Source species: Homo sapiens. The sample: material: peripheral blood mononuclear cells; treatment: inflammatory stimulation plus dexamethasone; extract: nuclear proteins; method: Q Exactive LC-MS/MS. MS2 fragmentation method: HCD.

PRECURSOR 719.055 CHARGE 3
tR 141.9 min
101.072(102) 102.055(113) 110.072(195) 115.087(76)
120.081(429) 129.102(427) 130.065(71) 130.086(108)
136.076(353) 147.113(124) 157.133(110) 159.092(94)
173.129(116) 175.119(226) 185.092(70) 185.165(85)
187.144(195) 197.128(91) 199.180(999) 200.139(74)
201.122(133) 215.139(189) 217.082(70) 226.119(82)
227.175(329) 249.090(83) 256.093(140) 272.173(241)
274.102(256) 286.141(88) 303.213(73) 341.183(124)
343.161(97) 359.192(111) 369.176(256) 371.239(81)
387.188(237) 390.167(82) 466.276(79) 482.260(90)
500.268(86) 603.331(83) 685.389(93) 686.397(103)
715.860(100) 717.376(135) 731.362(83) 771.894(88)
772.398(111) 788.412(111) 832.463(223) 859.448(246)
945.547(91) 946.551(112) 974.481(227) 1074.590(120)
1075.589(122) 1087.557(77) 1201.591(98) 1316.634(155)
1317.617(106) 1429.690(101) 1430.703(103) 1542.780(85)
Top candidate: LLGDTIILDNLDAANHYRK (99%)
Modifications: none | Elemental formula: C95H155N27O30 | Calculated mass: 2154.1433 Da | Share of listed intensity explained: 56% | Source protein: Structural maintenance of chromosomes flexible hinge domain-containing protein 1 (SMCHD1, A6NHR9) | Residues: 1830-1848 | Species: Homo sapiens | Neutral mass: 2154.143 Da | Order not shown by the fragments: G3-T5
Annotation: 110.072 -> H immonium | 129.102 -> y1-H2O | 130.086 -> y1-NH3 | 136.076 -> Y immonium | 147.113 -> y1 | 199.180 -> a2 | 217.082 -> int(DT) | 227.175 -> b2 | 256.093 -> int(GDT-H2O) | 274.102 -> int(GDT) | 286.141 -> int(LGD) | 303.213 -> y2 | 343.161 -> int(LDN) | 359.192 -> y5(2+) | 387.188 -> int(LGDT) | 466.276 -> y3 | 482.260 -> b5-H2O | 500.268 -> b5 | 603.331 -> y4 | 717.376 -> y5 | 771.894 -> y13(2+) | 772.398 -> y13(2+) iso1 | 788.412 -> y6 | 859.448 -> y7 | 974.481 -> y8 | 1087.557 -> y9 | 1201.591 -> y10 | 1316.634 -> y11 | 1429.690 -> y12 | 1430.703 -> y12 iso1 | 1542.780 -> y13
Probably co-isolated: ITM[+15.9949]ELFSNIVPR (2+), giving 175.119 -> y1 | 215.139 -> b2 | 272.173 -> y2 | 371.239 -> y3 | 832.463 -> y7 | 945.547 -> y8 | 1074.590 -> y9